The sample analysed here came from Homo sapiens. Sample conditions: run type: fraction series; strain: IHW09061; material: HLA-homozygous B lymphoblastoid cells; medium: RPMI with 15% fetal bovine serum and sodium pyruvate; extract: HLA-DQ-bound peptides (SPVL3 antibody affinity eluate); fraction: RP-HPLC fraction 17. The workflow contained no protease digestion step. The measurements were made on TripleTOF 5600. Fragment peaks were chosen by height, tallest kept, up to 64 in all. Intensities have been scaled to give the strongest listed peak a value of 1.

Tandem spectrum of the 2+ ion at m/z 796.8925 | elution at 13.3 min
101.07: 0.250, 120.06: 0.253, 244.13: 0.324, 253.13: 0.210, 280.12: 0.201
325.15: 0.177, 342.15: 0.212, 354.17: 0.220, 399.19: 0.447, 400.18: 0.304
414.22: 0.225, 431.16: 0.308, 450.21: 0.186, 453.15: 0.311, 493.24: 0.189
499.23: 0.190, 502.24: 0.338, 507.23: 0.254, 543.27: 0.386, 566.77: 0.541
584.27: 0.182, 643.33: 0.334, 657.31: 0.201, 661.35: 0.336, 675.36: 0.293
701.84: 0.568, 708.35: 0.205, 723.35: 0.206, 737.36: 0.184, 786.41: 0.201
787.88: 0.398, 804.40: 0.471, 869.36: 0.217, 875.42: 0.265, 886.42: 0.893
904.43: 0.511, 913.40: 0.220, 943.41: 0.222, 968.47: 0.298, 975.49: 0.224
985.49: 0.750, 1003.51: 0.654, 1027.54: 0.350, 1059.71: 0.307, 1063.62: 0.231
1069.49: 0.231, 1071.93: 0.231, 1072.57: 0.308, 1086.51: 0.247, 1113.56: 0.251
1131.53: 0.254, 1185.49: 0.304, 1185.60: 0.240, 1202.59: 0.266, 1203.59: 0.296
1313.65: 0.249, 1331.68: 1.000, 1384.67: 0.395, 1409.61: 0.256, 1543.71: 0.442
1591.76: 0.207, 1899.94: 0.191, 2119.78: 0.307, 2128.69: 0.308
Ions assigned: 120.06 y1+, 804.40 y8+, 661.35 b6+, 904.43 b8+, 1003.51 b9+, 502.24 b9++, 566.77 b10++, 1203.59 b11+, 1331.68 b12+, 701.84 b13++, 737.36 b14++, 244.13 y3-H2O+, 723.35 y14-H2O++, 643.33 b6-H2O+, 886.42 b8-H2O+, 985.49 b9-H2O+, 493.24 b9-H2O++, 1185.60 b11-H2O+, 1313.65 b12-H2O+, 657.31 b12-H2O++, 1384.67 b13-H2O+, 975.49 a9+, 787.88 precursor-H2O++, 400.18 internal-EAQA, 101.07 imm. Q
Assignment: EAQKGFQDVEAQAAT [almost certain]
Modified residues: none; Calculated mass: 1591.7478 Da; Precursor error: +14.2 ppm; Backbone bonds with an ion: 9 of 14; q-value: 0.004; From protein: Bone marrow stromal antigen 2 (BST2, Q10589); Residues: 76-90